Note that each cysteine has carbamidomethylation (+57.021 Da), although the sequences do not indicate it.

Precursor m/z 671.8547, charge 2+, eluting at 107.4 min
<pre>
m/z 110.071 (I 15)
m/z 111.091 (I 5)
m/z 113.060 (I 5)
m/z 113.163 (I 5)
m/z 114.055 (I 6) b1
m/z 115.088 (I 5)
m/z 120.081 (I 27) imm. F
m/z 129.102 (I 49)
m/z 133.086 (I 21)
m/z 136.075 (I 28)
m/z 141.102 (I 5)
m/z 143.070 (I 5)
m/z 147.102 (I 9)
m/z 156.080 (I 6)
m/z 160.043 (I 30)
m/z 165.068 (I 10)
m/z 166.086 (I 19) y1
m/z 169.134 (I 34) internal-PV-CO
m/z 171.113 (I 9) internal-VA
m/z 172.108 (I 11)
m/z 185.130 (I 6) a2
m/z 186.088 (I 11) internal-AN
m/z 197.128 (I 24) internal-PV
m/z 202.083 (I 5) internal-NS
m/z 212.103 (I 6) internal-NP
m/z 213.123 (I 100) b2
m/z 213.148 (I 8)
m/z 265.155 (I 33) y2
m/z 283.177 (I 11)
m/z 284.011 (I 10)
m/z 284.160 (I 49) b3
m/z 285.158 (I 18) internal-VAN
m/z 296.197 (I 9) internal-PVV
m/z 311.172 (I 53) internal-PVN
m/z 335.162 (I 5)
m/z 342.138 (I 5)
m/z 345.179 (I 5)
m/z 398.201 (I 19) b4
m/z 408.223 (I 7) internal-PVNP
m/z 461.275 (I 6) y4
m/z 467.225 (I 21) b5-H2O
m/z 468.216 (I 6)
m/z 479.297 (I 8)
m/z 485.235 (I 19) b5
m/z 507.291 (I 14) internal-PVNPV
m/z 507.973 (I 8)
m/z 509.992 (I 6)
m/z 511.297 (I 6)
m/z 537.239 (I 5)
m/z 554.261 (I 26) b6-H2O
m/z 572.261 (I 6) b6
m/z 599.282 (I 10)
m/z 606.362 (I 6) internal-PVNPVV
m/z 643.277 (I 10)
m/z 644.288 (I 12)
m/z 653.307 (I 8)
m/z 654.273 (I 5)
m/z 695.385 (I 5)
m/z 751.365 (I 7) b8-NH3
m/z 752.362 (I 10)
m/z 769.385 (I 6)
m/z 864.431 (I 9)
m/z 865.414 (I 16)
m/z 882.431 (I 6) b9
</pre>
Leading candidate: [Acetyl]-AVANSSPVNPVVF (99%)
Theoretical neutral mass: 1341.6929 Da; Precursor mass error: +1.5 ppm; Explained intensity: 59%; Backbone bonds with an ion: 9 of 12; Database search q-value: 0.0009; From protein: Peptidyl-prolyl cis-trans isomerase H (PPIH, O43447); Species: Homo sapiens; Stretches of unproven order: P7-N9, P10-V11

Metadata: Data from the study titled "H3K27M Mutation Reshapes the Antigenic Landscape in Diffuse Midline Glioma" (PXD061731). The material is from Homo sapiens. Conditions of this sample: strain: BT245; material: cells; genotype: H3K27M knockout (mutant H3F3A allele disrupted); health: diffuse midline glioma, H3K27-altered; treatment: untreated; medium: tumour stem medium; extract: HLA class I immunoprecipitation (W6/32). No digest: the peptides were measured without adding a protease. Spectra were recorded on Orbitrap Exploris 480 using HCD fragmentation.